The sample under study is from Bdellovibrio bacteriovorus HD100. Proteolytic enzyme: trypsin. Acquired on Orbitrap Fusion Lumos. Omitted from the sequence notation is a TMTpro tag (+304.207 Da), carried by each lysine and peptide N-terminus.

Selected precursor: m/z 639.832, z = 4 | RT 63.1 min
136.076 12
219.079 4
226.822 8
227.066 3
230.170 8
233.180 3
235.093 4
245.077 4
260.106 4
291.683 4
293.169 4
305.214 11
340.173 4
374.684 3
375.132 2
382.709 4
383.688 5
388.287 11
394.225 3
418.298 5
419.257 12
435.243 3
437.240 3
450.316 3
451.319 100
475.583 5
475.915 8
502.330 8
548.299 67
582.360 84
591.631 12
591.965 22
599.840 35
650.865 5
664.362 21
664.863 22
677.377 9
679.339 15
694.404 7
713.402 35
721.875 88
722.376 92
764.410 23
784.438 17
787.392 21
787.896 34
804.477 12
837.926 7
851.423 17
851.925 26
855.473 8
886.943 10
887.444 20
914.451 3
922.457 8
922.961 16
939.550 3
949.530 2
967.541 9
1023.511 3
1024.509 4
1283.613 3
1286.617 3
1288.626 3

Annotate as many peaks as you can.
int(MS) 219.079
int(ED-H2O) 227.066
int(ED) 245.077
int(MQ) 260.106
y2++ 291.683
cleaved tag 305.214
int(DMQ) 375.132
b1 419.257
y1 451.319
b2 548.299
y2 582.360
b5++ 599.840
b6++ 664.362
b6++ 13C 664.863
int(KED) 677.377
b3 679.339
y3 713.402
b7++ 721.875
b7++ 13C 722.376
int(SKED) 764.410
y4 784.438
b8++ 787.392
b8++ 13C 787.896
b9++ 851.423
b9++ 13C 851.925
y5 855.473
b10++ 886.943
b10++ 13C 887.444
b11++ 922.457
b11++ 13C 922.961

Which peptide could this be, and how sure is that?
NEMSKEDMQAAMMK (confidence 99%)

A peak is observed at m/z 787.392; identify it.
You are looking at b8++ at m/z 787.392, which corresponds to the first 8 residues (NEMSKEDM), charge 2+.

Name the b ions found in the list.
b1, b2, b3, b5, b6, b7, b8, b9, b10 and b11.

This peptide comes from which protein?
Peptidyl-prolyl cis-trans isomerase (fkpA, Q6MK44), residues 69 to 82.

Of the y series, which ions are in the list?
y1, y2, y3, y4 and y5.